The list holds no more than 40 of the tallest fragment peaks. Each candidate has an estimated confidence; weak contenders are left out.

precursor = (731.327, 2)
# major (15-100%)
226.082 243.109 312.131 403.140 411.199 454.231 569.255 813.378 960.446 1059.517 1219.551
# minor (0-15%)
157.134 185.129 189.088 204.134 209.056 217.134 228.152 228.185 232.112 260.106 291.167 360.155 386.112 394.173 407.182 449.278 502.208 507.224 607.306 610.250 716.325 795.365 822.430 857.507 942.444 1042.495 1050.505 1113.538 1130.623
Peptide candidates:
1. NQC[Carbamidomethyl]VFPFDYSGK (prob. 99%)
Calculated monoisotopic mass: 1460.6395 Da | Explained intensity: 74% | Bonds covered: 9 of 11 | Stretches of unproven order: N1-Q2, G11-K12
Annotation: 204.134 is y2 | 291.167 is y3 | 454.231 is y4 | 569.255 is y5 | 716.325 is y6 | 813.378 is y7 | 960.446 is y8 | 1059.517 is y9 | 1219.551 is y10 | 243.109 is b2 | 403.140 is b3 | 502.208 is b4 | 795.365 is y7-H2O | 942.444 is y8-H2O | 1042.495 is y9-NH3 | 226.082 is b2-NH3 | 386.112 is b3-NH3 | 232.112 is internal C[Carbamidomethyl]V-CO | 260.106 is internal C[Carbamidomethyl]V | 360.155 is internal PFD | 507.224 is internal FPFD | 610.250 is internal PFDYS

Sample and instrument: The sample originates from Equus caballus. The protease here was trypsin. For these measurements the instrument was Q Exactive HF and fragmentation was done by HCD.